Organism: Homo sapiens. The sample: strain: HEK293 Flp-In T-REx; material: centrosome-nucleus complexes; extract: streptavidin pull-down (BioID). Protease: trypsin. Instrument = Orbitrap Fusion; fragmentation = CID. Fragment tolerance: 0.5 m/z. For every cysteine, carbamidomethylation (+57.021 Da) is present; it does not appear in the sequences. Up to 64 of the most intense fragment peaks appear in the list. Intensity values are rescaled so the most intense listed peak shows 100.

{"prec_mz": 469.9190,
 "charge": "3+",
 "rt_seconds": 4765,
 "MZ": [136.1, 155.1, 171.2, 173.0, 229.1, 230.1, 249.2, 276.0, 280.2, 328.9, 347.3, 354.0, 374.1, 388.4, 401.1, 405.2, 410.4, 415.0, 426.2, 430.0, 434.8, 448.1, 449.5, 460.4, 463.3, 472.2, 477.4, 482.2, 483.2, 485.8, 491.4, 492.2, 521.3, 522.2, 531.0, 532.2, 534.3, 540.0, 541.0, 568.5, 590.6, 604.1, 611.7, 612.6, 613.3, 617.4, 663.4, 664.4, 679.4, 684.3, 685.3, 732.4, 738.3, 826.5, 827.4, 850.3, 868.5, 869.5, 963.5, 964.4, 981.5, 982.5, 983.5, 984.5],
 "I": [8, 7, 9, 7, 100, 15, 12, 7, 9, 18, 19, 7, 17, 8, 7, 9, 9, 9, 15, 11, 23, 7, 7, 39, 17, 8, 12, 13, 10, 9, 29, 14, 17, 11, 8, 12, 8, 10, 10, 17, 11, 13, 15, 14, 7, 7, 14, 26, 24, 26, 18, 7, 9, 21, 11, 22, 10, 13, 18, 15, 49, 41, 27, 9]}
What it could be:
* VHHFYPSLPTPL (confidence 99%)
PTMs: none
Chemical formula: C69H98N16O16
Theoretical neutral mass: 1406.7347 Da
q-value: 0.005
Protein match: Nuclear envelope pore membrane protein POM 121C (POM121C, A8CG34)
Organism: Homo sapiens
Precursor neutral mass: 1406.735 Da
Cleavage: one end was not made by the enzyme
Residues whose order the peaks leave open: V1-H3, P6-S7, P11-L12
Explained peaks: y2 (229.1), b3 (374.1), b4 (521.3), b5 (684.3), b7 (868.5), b7²⁺ (434.8), b8 (981.5), b8²⁺ (491.4), b9²⁺ (540.0), b10²⁺ (590.6), y8-H2O (869.5), b8-H2O (963.5), b8-H2O²⁺ (482.2), b9-H2O²⁺ (531.0), Y immonium (136.1)